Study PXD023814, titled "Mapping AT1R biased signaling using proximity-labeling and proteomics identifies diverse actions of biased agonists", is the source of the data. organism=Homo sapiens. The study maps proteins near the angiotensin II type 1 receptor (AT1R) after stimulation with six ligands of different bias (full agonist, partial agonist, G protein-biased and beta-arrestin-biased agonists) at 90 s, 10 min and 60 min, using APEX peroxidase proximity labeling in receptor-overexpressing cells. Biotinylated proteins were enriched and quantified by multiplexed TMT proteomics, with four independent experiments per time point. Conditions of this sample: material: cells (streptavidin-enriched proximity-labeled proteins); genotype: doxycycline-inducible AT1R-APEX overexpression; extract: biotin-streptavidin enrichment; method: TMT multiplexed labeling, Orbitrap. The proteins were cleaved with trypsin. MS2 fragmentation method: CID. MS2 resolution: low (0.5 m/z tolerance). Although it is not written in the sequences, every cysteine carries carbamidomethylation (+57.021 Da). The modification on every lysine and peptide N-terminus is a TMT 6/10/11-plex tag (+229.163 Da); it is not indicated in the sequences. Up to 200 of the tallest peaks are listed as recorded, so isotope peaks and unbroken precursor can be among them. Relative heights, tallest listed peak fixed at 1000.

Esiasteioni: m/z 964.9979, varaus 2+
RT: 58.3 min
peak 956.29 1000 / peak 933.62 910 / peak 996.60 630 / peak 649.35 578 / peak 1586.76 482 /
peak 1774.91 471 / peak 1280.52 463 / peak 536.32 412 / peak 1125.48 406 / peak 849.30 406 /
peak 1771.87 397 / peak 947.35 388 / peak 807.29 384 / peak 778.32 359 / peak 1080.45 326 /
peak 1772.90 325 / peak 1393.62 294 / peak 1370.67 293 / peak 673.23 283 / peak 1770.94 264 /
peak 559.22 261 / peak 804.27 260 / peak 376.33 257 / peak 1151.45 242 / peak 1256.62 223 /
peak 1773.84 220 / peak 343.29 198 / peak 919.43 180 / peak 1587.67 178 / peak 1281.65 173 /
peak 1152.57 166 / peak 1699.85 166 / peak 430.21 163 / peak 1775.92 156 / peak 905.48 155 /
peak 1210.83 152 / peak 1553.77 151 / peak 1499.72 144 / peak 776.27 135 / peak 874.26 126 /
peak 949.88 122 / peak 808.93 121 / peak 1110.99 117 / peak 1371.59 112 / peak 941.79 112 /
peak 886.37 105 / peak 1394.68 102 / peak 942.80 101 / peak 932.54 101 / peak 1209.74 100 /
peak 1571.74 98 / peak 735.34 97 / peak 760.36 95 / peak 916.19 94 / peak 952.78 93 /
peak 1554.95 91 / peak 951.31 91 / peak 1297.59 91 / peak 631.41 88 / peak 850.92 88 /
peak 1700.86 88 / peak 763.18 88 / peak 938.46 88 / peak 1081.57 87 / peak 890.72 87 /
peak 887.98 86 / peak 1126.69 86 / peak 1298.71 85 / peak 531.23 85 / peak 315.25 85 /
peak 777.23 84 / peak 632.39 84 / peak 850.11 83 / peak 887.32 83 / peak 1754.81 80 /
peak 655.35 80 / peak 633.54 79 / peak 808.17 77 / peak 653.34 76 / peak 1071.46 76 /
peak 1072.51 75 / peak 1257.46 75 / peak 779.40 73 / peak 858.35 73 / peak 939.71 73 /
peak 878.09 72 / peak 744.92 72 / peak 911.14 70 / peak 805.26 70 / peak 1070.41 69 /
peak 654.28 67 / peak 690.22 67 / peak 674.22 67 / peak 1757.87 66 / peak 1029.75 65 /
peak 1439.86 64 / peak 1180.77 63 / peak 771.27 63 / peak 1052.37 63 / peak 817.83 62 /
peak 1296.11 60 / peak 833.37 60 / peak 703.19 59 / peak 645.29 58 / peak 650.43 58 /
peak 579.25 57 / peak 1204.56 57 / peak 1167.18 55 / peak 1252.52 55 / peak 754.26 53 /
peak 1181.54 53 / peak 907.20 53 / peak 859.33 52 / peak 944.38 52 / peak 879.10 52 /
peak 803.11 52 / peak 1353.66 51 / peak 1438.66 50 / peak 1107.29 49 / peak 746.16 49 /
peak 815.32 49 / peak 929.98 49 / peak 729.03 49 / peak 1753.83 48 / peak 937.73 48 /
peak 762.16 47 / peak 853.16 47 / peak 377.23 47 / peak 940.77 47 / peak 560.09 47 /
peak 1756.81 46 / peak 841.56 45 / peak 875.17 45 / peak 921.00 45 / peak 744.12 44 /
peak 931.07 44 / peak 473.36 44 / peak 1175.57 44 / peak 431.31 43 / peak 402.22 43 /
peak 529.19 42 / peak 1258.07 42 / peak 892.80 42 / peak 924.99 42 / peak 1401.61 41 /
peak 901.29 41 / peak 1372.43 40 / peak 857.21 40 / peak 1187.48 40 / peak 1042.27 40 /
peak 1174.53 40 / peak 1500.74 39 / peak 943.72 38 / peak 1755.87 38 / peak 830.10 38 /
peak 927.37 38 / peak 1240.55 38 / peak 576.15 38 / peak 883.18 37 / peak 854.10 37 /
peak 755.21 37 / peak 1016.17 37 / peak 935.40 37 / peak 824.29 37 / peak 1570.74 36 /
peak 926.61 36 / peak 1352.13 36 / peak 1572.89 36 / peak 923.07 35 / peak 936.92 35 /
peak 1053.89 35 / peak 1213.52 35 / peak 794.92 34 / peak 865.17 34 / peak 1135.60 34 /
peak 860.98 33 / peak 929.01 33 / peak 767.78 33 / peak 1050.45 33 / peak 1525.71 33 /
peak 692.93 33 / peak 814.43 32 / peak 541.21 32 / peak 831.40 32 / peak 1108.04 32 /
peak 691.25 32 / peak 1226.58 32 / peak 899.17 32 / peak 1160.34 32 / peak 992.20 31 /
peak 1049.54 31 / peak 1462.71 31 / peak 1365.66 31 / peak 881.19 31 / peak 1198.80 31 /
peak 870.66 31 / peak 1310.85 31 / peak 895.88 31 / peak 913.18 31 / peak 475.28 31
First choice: LSENMEFAELCK
Posterior probability: 0.99
PTMs: only the fixed ones; Monoisotopic mass: 1927.9789 Da; Intensity explained: 50%; Cleavages seen: 11 of 11; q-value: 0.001; Protein: Methylcrotonoyl-CoA carboxylase subunit alpha, mitochondrial (MCCC1, Q96RQ3); Position in protein: 132-143; Organism: Homo sapiens; Observed mass: 1927.981 Da; Peptide ends: one end was not made by the enzyme
Matched peaks: {"315.25": "a1", "343.29": "b1", "376.33": "y1", "377.23": "y1+i", "402.22": "a2", "430.21": "b2", "431.31": "b2+i", "531.23": "a3", "536.32": "y2", "541.21": "b3-18", "559.22": "b3", "560.09": "b3+i", "631.41": "y3-18", "645.29": "a4", "649.35": "y3", "650.43": "y3+i", "655.35": "b4-18", "673.23": "b4", "674.22": "b4+i", "760.36": "y4-18", "776.27": "a5", "778.32": "y4", "779.40": "y4+i", "804.27": "b5", "805.26": "b5+i", "831.40": "y5-18", "849.30": "y5", "850.11": "y5+i", "933.62": "b6", "956.29": "prec-18(2+)", "996.60": "y6", "1080.45": "b7", "1081.57": "b7+i", "1125.48": "y7", "1151.45": "b8", "1152.57": "b8+i", "1256.62": "y8", "1257.46": "y8+i", "1280.52": "b9", "1281.65": "b9+i", "1370.67": "y9", "1371.59": "y9+i", "1393.62": "b10", "1394.68": "b10+i", "1499.72": "y10", "1500.74": "y10+i", "1553.77": "b11", "1554.95": "b11+i", "1586.76": "y11", "1587.67": "y11+i"}